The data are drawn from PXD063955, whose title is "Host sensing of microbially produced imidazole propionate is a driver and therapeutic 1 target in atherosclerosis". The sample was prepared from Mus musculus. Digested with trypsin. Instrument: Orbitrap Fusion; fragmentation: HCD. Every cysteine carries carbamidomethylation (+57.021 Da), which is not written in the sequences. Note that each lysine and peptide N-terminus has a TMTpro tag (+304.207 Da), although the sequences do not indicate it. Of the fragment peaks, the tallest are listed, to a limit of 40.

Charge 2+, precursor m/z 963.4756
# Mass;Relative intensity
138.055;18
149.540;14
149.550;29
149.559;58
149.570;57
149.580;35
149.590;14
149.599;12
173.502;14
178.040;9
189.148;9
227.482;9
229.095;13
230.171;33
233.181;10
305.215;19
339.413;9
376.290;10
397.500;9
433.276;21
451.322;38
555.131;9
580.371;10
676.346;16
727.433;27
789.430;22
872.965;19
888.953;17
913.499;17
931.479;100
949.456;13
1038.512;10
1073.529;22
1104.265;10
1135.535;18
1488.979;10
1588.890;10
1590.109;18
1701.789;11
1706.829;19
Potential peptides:
1. QM[Oxidation]CICADFEK	confident
Molecular formula: C69[13C]14H134N16[15N]4O25S3
Precursor mass error: +1.3 ppm
Share of listed intensity explained: 36%
Cleavages seen: 5 of 9
Organism: Mus musculus
Observed mass: 1924.937 Da
Labelled peaks:
305.215	tag ion
433.276	b1
451.322	y1
676.346	b3-64
727.433	y3
789.430	b4-64
913.499	y5
931.479	prec-64(2+)
949.456	b5-64
1073.529	y6